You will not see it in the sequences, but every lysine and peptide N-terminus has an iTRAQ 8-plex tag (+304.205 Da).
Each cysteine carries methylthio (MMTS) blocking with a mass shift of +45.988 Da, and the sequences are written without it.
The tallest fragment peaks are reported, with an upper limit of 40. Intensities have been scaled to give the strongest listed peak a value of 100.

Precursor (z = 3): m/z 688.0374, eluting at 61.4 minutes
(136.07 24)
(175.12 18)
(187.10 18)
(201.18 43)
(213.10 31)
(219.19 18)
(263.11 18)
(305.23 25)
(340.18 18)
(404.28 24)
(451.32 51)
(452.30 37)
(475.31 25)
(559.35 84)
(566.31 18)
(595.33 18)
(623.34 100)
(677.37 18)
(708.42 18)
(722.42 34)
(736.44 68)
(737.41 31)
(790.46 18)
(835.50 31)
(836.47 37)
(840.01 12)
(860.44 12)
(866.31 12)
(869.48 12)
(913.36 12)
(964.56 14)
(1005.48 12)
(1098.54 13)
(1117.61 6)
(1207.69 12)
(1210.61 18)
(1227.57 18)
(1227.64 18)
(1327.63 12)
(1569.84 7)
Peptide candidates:
#1 FNGIVEDFNYGTLLR, 99%
Modifications: only the fixed ones | Formula: C88[13C]7H144N23[15N]O27 | Calculated monoisotopic mass: 2061.0838 Da | Precursor mass error: +3.2 ppm | Intensity explained: 41% | Backbone bonds with an ion: 8 of 14 | Organism: Homo sapiens | Precursor neutral mass: 2061.090 Da
Explained peaks: 136.07: immonium Y; 175.12: y1; 559.35: y5; 623.34: b3; 722.42: y6; 736.44: b4; 835.50: b5; 836.47: y7; 964.56: b6; 1098.54: y9

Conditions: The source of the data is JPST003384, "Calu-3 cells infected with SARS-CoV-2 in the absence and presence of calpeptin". Organism(s): Homo sapiens. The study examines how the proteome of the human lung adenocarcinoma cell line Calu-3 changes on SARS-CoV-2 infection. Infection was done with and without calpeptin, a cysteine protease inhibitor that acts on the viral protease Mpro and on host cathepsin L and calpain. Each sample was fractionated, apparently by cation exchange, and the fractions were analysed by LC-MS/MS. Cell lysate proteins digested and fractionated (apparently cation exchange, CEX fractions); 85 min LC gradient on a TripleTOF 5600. Sample details: strain: Calu-3; material: cells. Cleaved with trypsin. Instrument of acquisition: TripleTOF 5600.